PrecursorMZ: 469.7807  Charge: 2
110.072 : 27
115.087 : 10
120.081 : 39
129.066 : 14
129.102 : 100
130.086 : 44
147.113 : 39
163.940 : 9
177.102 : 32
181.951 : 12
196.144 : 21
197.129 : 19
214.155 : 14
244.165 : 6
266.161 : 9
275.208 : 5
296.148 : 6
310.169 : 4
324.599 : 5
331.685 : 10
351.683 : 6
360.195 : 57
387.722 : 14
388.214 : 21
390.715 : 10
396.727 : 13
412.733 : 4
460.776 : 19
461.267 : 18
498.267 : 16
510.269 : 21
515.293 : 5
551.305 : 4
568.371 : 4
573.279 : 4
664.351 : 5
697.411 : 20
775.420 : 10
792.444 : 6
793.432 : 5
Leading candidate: QIERHKK
How sure: toss-up, 50%
Also possible: QLERHKK, toss-up, 50%
The I/L forms fit the peaks equally well.
Observed mass: 937.547 Da
Marked peaks (best match): imm H = 110.07 | y1-H2O = 129.10 | y1-NH3 = 130.09 | y1 = 147.11 | a2 = 214.16 | internal HK = 266.16 | y2 = 275.21 | b6-H2O++ = 387.72 | b6-NH3++ = 388.21 | b6++ = 396.73 | prec-H2O++ = 460.78 | prec-NH3++ = 461.27 | b4-NH3 = 510.27 | internal ERHK = 551.31 | y4 = 568.37 | b5 = 664.35 | y5 = 697.41 | b6-NH3 = 775.42 | b6 = 792.44

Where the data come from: Material from Mus musculus was analysed. The sample: fraction: SAX fraction pH 11. The digest was prepared with trypsin. Spectra were acquired by HCD fragmentation.